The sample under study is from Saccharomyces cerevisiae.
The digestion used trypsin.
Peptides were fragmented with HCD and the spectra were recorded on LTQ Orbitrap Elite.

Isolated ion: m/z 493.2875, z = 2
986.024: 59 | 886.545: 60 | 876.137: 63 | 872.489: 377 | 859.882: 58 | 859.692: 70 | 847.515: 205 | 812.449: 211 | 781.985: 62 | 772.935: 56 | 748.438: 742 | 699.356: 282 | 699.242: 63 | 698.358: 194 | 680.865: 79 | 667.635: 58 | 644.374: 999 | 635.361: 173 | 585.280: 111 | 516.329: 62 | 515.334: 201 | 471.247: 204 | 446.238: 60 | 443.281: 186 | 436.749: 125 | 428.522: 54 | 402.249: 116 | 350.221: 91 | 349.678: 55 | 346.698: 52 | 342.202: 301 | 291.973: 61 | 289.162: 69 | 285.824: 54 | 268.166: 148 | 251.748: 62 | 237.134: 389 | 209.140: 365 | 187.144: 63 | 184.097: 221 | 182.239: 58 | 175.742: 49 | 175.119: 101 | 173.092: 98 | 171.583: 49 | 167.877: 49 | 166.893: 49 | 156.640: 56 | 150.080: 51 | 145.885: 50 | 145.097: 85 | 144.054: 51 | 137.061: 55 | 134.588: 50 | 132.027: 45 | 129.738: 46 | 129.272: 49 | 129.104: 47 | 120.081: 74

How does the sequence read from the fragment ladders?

The precursor appears at m/z 493.2875 with charge 2+; its neutral mass is 984.560 Da.

The y-ion series, read from the C-terminus, with a start of 19.018 (water plus a proton):
y1 175.119: +156.101 = R
y2 289.162: +114.043 = N
y3 402.249: +113.087 = L/I
y4 515.334: +113.085 = L/I
y5 644.374: +129.040 = E
y 872.489: +228.115 = a gap that may be D + L/I, or E + V (this step gives no order)
Last y ion to whole peptide (MH+): 113.08 = L/I

The b series is read from the N-terminus and starts from a proton (1.007):
b 342.202: +341.195 = an open gap
b 471.247: +129.045 = E

Together the steps give L[228.115 Da]ELLNR, with each open stretch written as its mass. Any L could be I.

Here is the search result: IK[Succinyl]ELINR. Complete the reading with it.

228.115 = K[Succinyl] (calculated 228.111)
Calculated mass 984.560 Da; observed 984.560 Da.

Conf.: 0.99
Matched peaks: y1 (175.119), y2 (289.162), b2 (342.202), y3 (402.249), y6 2+ (436.749), b3 (471.247), y4 (515.334), y5 (644.374), y6 (872.489)